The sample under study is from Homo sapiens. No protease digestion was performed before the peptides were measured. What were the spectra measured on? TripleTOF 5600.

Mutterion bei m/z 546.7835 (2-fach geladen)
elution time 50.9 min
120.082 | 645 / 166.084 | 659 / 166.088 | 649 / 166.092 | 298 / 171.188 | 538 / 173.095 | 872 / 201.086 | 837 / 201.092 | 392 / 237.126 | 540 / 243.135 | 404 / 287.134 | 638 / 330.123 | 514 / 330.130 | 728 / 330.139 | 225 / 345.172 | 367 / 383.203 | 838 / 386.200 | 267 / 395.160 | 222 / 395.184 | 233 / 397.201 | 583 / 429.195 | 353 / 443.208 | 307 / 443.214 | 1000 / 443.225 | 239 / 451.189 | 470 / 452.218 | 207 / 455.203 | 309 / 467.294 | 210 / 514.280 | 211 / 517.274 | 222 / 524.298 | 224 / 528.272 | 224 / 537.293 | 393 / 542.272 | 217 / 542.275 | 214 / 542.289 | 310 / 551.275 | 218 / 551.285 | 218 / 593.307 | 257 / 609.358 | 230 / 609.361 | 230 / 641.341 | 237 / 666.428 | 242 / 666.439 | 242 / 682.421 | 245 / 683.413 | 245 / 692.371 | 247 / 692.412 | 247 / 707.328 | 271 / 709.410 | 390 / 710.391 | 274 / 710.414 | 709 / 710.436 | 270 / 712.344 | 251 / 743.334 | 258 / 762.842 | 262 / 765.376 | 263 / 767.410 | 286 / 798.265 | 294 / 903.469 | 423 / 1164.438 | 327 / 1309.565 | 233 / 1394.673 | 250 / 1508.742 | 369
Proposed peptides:
#1 AEELVVGSAAF, almost certain
Mods: none
Theoretical neutral mass: 1091.5499 Da
Mass error: +2.3 ppm
Protein: Peroxisome assembly protein 26 (PEX26, Q7Z412)
Protein positions: 177-187
Neutral mass: 1091.552 Da
Stretches of unproven order: A1-E2, G7-A9
Fragment annotation:
166.088	y1
237.126	y2
452.218	y5
551.285	y6
201.086	b2
330.130	b3
443.214	b4
542.289	b5
641.341	b6
173.095	a2
287.134	int(GSAA)
120.082	imm(F)